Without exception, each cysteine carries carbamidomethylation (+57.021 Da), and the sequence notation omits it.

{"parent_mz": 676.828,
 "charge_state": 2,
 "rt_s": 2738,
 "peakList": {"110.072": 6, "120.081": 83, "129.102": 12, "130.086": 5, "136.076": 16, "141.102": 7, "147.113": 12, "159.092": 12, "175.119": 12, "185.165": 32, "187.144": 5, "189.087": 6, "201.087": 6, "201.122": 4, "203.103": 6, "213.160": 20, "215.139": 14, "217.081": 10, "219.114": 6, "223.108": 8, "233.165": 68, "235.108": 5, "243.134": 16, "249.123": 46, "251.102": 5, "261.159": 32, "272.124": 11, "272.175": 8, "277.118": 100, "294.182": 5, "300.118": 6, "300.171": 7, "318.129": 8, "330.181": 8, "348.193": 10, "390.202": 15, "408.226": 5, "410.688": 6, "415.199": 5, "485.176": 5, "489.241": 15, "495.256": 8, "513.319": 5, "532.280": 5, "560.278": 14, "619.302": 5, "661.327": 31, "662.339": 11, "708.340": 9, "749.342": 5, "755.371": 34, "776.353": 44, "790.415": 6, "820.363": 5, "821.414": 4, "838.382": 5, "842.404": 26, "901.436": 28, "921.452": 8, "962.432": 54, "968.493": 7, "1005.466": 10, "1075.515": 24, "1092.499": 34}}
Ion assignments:
- y1 +K, 147.113
- y2 +F, 294.182
- y3 +N, 408.226
- y4 +S, 495.256
- y6 +PY, 755.371
- y7 +S, 842.404
- y8 +Y, 1005.466
- y9 +S, 1092.499
- b2 +LF, 261.159
- b3 +S, 348.193
- y1-H2O, 129.102
- y1-NH3, 130.086
- b3-H2O, 330.181
- a2, 233.165
- imm. F, 120.081
- imm. Y, 136.076
Suggested sequence: LFSYSPYSNFK (confident, 99%)
PTMs: none | Chemical formula: C66H89N13O18 | Theoretical neutral mass: 1351.6449 Da | Intensity explained: 35% | Cleavages seen: 8 of 10 | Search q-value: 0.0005 | Protein's organism: Psylliodes chrysocephalus | Order taken from the database: L1-F2, P6-Y7
Apparently also in the isolation window: FEIWDTAGQER (2+, m/z 676.32): y1 175.119, b2 277.118, b3 390.202, y4 489.241, y5 560.278, y6 661.327, y7 776.353, y8 962.432, y9 1075.515

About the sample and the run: The analysed material came from Psylliodes chrysocephalus. Recorded for this sample: material: whole body, adult females (pool of 4). Peptides were generated by digestion with trypsin. Fragmentation by HCD; spectra measured on Q Exactive.